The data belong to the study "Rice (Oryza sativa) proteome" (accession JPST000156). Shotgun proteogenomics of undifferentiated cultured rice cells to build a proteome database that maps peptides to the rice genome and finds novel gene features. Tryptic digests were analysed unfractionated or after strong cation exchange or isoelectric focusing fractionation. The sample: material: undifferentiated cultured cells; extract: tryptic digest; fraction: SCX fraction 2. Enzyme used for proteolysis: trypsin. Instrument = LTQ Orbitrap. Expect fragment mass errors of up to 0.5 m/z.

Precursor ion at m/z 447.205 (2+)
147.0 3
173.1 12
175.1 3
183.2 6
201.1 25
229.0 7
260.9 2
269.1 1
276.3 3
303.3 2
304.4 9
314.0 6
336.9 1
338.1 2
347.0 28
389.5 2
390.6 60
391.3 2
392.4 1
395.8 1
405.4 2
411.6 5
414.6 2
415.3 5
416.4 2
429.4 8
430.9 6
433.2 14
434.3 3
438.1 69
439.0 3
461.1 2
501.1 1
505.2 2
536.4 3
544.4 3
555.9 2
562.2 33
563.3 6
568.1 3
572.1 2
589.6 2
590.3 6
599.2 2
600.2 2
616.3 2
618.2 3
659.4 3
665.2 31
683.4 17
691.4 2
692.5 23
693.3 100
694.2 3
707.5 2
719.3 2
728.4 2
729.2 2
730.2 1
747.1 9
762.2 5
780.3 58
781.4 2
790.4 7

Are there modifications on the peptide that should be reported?
The answer is no.

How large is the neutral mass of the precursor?
Using (m/z − 1.00728) × 2, the mass is 892.395 Da.

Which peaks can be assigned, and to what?
693.3 = y5, 438.1 = parent-H2O²⁺, 390.6 = y6²⁺, 780.3 = y6, 562.2 = y4, 347.0 = y5²⁺, 201.1 = b2, 433.2 = y3, 173.1 = a2, 304.4 = y2 or a3, 563.3 = y4 isotope, 183.2 = b2-H2O, 590.3 = b5, 415.3 = y3-H2O, 762.2 = y6-H2O, 434.3 = y3 isotope, 175.1 = y1, 694.2 = y5 isotope, 544.4 = y4-H2O, 781.4 = y6 isotope, 461.1 = b4, 416.4 = y3-H2O isotope

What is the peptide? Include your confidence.
LSMEEER (confident)

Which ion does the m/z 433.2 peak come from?
m/z 433.2 is y3: the last 3 residues (EER), charge 1+.

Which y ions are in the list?
y1, y3, y4, y5 and y6.